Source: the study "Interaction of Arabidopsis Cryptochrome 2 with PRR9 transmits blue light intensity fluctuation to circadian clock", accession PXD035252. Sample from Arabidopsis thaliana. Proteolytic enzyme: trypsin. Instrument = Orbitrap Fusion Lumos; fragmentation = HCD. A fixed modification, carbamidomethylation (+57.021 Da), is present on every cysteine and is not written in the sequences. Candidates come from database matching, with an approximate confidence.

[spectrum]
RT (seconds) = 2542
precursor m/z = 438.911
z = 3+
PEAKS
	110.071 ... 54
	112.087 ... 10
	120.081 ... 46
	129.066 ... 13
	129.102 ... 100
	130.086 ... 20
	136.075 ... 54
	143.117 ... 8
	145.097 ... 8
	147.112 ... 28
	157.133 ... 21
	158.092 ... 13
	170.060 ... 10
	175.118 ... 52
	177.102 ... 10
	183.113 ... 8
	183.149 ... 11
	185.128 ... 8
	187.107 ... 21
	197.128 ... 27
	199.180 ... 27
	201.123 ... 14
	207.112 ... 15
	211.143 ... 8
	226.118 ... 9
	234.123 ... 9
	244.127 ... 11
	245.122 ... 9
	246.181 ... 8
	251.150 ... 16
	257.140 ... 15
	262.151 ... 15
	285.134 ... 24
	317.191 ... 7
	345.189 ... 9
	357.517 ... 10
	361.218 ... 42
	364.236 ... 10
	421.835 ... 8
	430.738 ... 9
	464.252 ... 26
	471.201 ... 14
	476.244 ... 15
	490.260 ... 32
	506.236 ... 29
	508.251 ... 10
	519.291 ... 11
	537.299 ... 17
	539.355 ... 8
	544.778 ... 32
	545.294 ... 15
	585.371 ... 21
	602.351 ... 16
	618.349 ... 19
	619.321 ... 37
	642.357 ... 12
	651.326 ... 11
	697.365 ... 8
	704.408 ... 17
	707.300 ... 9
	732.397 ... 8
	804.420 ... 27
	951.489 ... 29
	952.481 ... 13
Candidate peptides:
1. LLHFADKEVSR, probability 0.99
Modifications: none; Calculated monoisotopic mass: 1313.7092 Da; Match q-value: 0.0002; Observed mass: 1313.711 Da; Residues the ladder does not order: A5-D6
Annotated peaks:
y1 175.118
y2 262.151
y3 361.218
y4 490.260
y5 618.349
y7 804.420
y8 951.489
y8²⁺ 476.244
y9²⁺ 544.778
b3 364.236
b6 697.365
y1-NH3 158.092
y2-NH3 245.122
a2 199.180
imm(H) 110.071
imm(R-NH3) 112.087
imm(F) 120.081